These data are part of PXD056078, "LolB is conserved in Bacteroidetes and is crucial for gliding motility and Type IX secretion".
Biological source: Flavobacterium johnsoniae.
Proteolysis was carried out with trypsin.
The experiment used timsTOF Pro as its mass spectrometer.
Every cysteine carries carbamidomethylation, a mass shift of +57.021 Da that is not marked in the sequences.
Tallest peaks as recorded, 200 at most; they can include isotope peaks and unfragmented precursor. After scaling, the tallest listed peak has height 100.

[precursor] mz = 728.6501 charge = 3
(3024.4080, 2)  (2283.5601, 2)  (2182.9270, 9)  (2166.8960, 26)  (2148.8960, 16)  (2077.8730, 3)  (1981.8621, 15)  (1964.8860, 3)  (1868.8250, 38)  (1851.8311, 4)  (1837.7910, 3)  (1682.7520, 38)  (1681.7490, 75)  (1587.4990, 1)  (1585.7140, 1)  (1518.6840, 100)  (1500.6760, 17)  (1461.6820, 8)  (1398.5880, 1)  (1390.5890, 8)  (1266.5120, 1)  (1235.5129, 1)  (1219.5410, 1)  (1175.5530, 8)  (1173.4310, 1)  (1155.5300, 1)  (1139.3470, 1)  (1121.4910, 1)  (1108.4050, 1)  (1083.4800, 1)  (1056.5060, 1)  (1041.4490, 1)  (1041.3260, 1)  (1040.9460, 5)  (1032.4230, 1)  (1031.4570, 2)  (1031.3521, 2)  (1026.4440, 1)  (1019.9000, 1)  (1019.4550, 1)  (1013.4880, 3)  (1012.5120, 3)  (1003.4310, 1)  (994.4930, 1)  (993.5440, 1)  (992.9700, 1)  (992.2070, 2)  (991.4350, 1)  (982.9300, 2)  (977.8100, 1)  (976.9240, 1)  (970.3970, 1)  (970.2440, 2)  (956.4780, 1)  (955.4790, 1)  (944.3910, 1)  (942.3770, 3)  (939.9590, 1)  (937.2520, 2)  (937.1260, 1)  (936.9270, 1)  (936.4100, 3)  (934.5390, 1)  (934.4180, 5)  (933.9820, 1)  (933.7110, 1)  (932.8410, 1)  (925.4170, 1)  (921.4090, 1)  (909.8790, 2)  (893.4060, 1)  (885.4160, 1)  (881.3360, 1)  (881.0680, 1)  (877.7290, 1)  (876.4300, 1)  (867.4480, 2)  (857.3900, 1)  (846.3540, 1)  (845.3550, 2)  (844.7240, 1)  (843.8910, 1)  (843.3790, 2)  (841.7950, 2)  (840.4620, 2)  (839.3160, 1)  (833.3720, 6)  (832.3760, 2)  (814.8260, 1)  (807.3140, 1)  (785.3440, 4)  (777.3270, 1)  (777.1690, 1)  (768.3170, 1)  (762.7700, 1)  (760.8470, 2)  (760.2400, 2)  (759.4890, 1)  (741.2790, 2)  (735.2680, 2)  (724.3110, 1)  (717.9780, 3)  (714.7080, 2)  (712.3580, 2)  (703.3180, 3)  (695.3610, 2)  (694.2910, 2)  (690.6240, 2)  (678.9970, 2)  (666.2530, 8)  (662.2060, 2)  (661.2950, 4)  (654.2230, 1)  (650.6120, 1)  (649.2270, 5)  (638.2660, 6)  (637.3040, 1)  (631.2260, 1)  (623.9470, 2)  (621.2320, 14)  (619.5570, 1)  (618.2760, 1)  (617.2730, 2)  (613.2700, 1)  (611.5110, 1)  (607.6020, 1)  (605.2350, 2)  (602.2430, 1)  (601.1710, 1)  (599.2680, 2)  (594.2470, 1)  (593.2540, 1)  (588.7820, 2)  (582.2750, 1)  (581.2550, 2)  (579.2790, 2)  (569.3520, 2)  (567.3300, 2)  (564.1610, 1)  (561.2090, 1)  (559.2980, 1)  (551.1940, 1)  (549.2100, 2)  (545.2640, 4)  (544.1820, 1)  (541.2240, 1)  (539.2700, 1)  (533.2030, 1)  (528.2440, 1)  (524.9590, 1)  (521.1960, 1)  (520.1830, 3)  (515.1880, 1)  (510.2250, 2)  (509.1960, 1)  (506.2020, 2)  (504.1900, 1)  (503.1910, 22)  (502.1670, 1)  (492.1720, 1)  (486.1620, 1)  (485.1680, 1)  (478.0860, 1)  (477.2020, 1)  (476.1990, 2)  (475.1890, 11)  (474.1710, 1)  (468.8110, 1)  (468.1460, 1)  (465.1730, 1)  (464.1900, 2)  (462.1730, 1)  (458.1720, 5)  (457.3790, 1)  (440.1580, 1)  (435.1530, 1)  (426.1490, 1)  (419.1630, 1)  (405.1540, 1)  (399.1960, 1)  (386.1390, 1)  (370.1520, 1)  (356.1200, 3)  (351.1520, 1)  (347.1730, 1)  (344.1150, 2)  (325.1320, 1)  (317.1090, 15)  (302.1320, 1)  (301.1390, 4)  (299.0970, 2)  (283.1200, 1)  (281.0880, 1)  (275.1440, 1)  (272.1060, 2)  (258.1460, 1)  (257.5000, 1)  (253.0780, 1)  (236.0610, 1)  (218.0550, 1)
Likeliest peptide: DSNWYGGNDYGDKLAEDHK
Posterior probability: 99%
Elemental formula: C94H130N26O35 | Share of listed intensity explained: 51% | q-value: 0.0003 | From protein: Small ribosomal subunit protein uS3 (rpsC, A5FMZ4) | Taxon: Flavobacterium johnsoniae | Observed mass: 2182.928 Da | Specificity: one end was not made by the enzyme | Residues the ladder does not order: D1-S2, G7-D9, D17-K19
Fragment ions: [(1518.6840, "y14"), (1681.7490, "y15"), (1682.7520, "y15 isotope"), (503.1910, "b4"), (1500.6760, "y14-H2O"), (317.1090, "b3"), (1981.8621, "y17"), (666.2530, "b5"), (1175.5530, "y10"), (1461.6820, "y13"), (934.4180, "y16++"), (649.2270, "b5-NH3"), (661.2950, "y17+++"), (1012.5120, "y9"), (942.3770, "b17-NH3++"), (840.4620, "y7"), (982.9300, "y17-NH3++"), (832.3760, "y15-H2O++"), (599.2680, "y5"), (579.2790, "y10-H2O++"), (712.3580, "y6"), (510.2250, "y4-H2O"), (299.0970, "b3-H2O"), (464.1900, "internal-NWY"), (994.4930, "y9-H2O"), (399.1960, "y3"), (925.4170, "y16-H2O++"), (955.4790, "y8"), (991.4350, "y17++"), (504.1900, "b4 isotope"), (1026.4440, "y18-NH3++"), (528.2440, "y4"), (486.1620, "b4-NH3"), (956.4780, "y8 isotope")]